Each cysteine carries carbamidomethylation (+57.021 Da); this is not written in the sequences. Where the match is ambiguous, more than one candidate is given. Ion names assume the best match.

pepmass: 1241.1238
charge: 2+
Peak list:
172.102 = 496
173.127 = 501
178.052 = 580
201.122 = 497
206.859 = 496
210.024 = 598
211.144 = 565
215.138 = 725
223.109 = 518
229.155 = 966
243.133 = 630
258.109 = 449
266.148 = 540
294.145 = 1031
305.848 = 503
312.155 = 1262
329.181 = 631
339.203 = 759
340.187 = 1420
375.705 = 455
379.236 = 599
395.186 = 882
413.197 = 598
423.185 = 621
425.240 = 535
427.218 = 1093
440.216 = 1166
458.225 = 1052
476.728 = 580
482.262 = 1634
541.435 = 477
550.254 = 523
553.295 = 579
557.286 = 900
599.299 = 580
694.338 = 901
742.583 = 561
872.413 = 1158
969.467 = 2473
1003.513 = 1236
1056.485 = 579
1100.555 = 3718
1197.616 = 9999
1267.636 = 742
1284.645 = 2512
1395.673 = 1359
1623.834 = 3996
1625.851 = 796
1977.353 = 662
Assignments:
mz,ion
173.127,int(IS-CO)
201.122,int(IS)
211.144,y2-H2O
215.138,a2
229.155,y2
243.133,b2
258.109,int(GAE)
312.155,b3-H2O
329.181,int(SLGA)
339.203,y3-H2O
340.187,y3-NH3
413.197,int(HFQ)
425.240,b4-H2O
427.218,int(PLES)
482.262,b5-H2O
550.254,int(QHHF)
553.295,b6-H2O
557.286,int(PPPQH)
1003.513,y8
1100.555,y9
1197.616,b12
1267.636,y11-NH3
1284.645,b13
1395.673,y12-H2O
1623.834,y14
Best hit: EISLGAESAPLESPPPQHHFQPL
Confidence: highly likely, 90%
Mods: none
Molecular formula: C112H169N29O35
Precursor mass error: -0.2 ppm
Matched intensity: 67%
Protein: Acrosomal protein KIAA1210 (Kiaa1210, E9Q0C6)
Protein positions: 823-845

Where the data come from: Species sampled: Mus musculus. Experimental condition: strain: C57BL/6J; material: testis; time: 8 weeks of age; extract: calmodulin immunoprecipitation eluate. The sample was digested using trypsin. The experiment used Q Exactive HF as its mass spectrometer. Where isotope peaks gave a fragment's charge, it was converted to its singly charged m/z.